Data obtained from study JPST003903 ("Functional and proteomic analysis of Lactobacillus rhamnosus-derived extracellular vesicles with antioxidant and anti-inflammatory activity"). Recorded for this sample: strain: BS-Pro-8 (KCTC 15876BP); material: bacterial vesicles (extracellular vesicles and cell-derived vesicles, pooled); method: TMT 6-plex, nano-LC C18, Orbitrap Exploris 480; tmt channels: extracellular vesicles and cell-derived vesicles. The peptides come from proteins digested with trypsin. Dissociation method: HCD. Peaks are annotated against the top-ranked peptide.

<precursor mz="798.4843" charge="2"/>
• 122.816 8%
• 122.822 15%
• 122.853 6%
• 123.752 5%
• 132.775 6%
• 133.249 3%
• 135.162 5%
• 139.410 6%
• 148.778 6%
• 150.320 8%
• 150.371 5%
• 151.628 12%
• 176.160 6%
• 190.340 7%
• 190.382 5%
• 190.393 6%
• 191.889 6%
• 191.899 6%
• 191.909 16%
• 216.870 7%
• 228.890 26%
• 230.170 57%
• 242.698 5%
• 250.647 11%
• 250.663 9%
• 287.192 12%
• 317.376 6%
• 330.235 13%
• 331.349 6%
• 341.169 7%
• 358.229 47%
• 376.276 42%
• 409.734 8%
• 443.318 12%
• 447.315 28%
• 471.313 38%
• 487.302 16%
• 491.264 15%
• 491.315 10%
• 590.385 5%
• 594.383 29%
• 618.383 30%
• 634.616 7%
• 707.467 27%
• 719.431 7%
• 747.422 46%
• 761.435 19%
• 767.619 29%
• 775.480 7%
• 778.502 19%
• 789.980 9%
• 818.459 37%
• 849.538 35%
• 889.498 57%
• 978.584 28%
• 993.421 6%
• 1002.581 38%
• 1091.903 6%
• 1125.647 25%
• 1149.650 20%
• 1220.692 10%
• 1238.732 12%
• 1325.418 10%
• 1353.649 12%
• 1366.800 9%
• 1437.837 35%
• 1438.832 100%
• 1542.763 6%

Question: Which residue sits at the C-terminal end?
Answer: That is lysine (K).

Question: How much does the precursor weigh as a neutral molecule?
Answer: 1594.954 Da = 2 × (m/z − 1.00728).

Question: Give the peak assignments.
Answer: b7 (889.498), cleaved tag (230.170), b2 (358.229), b5 (747.422), y1 (376.276), b3 (471.313), b8 (1002.581), b6 (818.459), y6 (849.538), b4 (618.383), y3 (594.383), y7 (978.584), y2 (447.315), y4 (707.467), y8 (1125.647), b9 (1149.650), y5 (778.502), a2 (330.235), y9 (1238.732), b1 (287.192), a3 (443.318), b10 (1220.692), a5 (719.431), a4 (590.385)

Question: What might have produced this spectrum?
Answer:
#1 (tmt)-GAIFEAALFAK(tmt) (prob. 99%)

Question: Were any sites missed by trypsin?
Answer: No.